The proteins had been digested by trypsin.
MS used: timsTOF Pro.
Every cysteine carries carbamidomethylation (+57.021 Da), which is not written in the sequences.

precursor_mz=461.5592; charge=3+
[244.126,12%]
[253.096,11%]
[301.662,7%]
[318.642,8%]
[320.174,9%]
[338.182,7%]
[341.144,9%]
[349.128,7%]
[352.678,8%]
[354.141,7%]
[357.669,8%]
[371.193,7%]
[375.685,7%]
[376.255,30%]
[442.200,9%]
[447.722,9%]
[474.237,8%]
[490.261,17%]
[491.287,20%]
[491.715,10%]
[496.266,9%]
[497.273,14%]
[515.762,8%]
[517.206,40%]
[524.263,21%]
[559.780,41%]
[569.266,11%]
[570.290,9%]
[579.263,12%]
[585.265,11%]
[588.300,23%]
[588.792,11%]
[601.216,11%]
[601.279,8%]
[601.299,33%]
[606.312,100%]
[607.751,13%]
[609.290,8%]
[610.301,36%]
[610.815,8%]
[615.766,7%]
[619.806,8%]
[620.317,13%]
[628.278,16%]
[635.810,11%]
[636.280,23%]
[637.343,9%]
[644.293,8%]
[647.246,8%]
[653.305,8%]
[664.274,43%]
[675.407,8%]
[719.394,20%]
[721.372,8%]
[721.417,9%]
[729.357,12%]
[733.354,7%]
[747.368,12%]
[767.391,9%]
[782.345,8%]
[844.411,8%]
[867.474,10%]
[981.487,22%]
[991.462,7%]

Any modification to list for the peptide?
No, none to report.

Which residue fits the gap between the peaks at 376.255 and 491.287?
It works out to 115.032, which fits aspartate (D) (residue mass 115.027).

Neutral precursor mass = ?
1381.656 Da, obtained as 3 × (m/z − 1.00728).

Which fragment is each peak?
354.14 [int THD] | 376.26 [y3] | 491.29 [y4] | 517.21 [b4] | 559.78 [y9^2+] | 588.30 [y5-H2O] | 601.30 [y10-H2O^2+] | 606.31 [y5] | 610.30 [y10^2+] | 636.28 [a5] | 664.27 [b5] | 719.39 [y6] | 981.49 [y8]

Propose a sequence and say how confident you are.
YTHDFLDDKTK, 99%

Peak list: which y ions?
y3, y4, y5, y6, y8, y9 and y10.

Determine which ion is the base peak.
For m/z 606.312, the assignment is y5: the last 5 residues (DDKTK), charge 1+.

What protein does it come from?
Uncharacterized protein (EDS130_LOCUS17616, A0A813ZB36, Adineta ricciae), residues 126 to 136; it is shared, with other genes numbering 1.

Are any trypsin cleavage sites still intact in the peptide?
The chain stayed uncut after K9, which makes 1.